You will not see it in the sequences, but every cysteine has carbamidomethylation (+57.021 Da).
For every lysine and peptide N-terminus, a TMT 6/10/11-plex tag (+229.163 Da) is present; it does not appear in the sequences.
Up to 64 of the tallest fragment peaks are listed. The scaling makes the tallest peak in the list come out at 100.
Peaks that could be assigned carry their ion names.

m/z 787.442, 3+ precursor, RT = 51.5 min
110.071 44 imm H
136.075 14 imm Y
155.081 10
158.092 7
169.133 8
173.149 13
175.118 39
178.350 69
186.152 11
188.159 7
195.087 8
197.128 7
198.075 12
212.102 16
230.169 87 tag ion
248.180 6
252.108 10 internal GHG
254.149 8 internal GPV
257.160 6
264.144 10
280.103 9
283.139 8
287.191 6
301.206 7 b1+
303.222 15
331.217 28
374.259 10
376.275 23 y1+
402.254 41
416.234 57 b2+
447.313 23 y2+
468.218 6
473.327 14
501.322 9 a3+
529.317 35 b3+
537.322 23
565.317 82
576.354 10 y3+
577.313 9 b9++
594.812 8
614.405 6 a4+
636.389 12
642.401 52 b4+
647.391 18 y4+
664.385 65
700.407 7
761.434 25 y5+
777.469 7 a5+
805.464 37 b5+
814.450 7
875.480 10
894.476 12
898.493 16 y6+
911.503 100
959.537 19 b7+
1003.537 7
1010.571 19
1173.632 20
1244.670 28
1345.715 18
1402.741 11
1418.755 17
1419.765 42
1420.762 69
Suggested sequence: ADIIYPGHGPVIHNAEAK (confidence 0.99)
Modifications: only the fixed ones | Explained intensity: 36% | From protein: Endoribonuclease LACTB2 (LACTB2, Q53H82) | Location: 192-209 | Taxon: Homo sapiens | Residues the ladder does not order: P6-G7, H8-G9, P10-I12

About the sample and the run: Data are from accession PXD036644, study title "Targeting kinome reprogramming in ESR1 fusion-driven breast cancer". The study covers Homo sapiens and Mus musculus. Sample conditions: material: patient-derived xenograft tumor; clinical group: ER-positive breast cancer; fraction: 04. Digestion of the proteins employed trypsin. How were the spectra acquired? On LTQ Orbitrap, using HCD.